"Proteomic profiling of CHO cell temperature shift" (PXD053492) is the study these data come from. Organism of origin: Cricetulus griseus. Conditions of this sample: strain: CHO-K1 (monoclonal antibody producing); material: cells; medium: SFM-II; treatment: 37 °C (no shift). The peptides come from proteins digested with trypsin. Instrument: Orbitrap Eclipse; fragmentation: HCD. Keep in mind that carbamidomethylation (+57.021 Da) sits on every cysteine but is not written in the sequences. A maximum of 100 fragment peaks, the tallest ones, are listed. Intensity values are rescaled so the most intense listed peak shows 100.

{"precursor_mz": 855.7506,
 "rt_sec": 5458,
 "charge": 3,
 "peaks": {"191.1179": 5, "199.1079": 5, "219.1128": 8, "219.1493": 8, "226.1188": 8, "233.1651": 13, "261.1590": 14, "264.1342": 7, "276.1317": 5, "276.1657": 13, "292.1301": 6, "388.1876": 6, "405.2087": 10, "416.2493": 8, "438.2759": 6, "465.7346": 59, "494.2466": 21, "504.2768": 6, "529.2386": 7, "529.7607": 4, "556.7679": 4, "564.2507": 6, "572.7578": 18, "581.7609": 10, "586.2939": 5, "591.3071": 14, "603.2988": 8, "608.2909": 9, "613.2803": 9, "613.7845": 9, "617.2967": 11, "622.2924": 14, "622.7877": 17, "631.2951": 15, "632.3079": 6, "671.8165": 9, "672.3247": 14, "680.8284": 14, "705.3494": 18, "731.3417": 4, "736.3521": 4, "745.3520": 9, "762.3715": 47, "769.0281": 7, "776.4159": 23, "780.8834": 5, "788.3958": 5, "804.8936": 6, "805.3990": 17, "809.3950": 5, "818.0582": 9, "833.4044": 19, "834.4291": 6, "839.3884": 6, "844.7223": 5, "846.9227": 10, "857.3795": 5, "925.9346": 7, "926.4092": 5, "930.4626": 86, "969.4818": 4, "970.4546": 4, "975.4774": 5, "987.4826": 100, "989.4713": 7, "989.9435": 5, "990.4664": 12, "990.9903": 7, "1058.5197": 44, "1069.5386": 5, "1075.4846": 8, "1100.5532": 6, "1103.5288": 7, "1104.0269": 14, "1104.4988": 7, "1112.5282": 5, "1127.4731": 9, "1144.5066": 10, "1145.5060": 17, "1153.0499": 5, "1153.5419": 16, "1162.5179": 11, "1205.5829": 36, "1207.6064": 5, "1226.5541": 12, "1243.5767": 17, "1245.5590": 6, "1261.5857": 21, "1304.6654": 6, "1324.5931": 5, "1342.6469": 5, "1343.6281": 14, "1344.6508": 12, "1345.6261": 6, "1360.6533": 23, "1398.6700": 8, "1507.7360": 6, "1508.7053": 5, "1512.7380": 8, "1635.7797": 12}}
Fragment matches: 276.1657 is y2, 591.3071 is y5, 705.3494 is y6, 762.3715 is y7, 833.4044 is y8, 930.4626 is y9, 465.7346 is y9 2+, 987.4826 is y10, 494.2466 is y10 2+, 1058.5197 is y11, 529.7607 is y11 2+, 1205.5829 is y12, 603.2988 is y12 2+, 1304.6654 is y13, 292.1301 is b2, 405.2087 is b3, 504.2768 is b4, 788.3958 is b6, 1075.4846 is b9, 1162.5179 is b10, 581.7609 is b10 2+, 1261.5857 is b11, 631.2951 is b11 2+, 1360.6533 is b12, 680.8284 is b12 2+, 1507.7360 is b13, 1635.7797 is b15, 745.3520 is y7-NH3, 969.4818 is y10-H2O, 970.4546 is y10-NH3, 388.1876 is b3-NH3, 529.2386 is b9-H2O 2+, 1144.5066 is b10-H2O, 572.7578 is b10-H2O 2+, 1243.5767 is b11-H2O, 622.2924 is b11-H2O 2+, 622.7877 is b11-NH3 2+, 1342.6469 is b12-H2O, 1343.6281 is b12-NH3, 671.8165 is b12-H2O 2+, 672.3247 is b12-NH3 2+, 780.8834 is b14-H2O 2+, 809.3950 is b15-H2O 2+, 264.1342 is a2, 191.1179 is FA-CO internal, 219.1128 is FA internal, 226.1188 is AGP internal, 276.1317 is FAG internal
Best hit: QYLVFHDGDSVVFAGPAGNSVETR (almost certain, 99%)
Chemical formula: C114H169N31O37 | Mass error: +0.2 ppm | Share of listed intensity explained: 66% | Backbone bonds with an ion: 16 of 23 | Observed mass: 2564.230 Da | Order not fixed by the main ion series: Q1-Y2, F5-H6, D7-D9, S20-E22, T23-R24